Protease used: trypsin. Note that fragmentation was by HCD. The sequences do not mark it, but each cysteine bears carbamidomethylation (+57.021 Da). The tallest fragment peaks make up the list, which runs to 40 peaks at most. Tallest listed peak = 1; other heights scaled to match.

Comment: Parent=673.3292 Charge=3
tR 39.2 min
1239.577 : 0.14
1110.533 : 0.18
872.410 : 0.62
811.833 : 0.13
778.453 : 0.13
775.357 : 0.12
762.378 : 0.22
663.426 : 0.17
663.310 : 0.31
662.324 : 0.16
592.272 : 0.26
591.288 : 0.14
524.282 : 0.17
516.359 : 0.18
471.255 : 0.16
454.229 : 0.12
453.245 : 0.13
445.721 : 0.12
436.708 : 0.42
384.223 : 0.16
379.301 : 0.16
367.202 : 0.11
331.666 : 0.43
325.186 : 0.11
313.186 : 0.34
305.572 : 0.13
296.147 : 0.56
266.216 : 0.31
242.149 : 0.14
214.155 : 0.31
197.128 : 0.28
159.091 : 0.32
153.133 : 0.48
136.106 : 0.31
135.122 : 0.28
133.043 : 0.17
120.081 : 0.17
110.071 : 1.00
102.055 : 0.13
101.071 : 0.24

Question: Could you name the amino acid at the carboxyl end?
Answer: K, that is, lysine.

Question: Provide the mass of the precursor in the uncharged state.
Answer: The value is 2016.966 Da, the product of (m/z − 1.00728) and 3.

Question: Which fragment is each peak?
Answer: y(1) = 153.13, y(2) = 266.22, y(3) = 379.30, y(4) = 516.36, y(5) = 663.43, y(6) = 778.45, y(9) = 1110.53, y(10) = 1239.58, b(2) = 242.15, y(1)-H2O = 135.12, y(1)-NH3 = 136.11, b(3)-H2O = 325.19, b(4)-H2O = 454.23, b(5)-H2O = 591.29, b(5)-NH3 = 592.27, b(5)-H2O^2 = 296.15, b(6)-H2O = 662.32, b(6)-NH3 = 663.31, b(6)-H2O^2 = 331.67, b(7)-NH3 = 762.38, b(8)-H2O^2 = 445.72, b(14)-NH3^2 = 811.83, a(1) = 101.07, a(2) = 214.16, imm E = 102.06, imm H = 110.07, imm F = 120.08, imm C(cam) = 133.04

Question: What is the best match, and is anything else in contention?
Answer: QLTEHAVEGDCDFHILK[Label:13C(6)]
Certainty: 0.99

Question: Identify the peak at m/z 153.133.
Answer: Ion y(1) is the peak at m/z 153.133: the last residue (K), charge 1+.

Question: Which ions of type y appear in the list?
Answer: y1, y2, y3, y4, y5, y6, y9 and y10.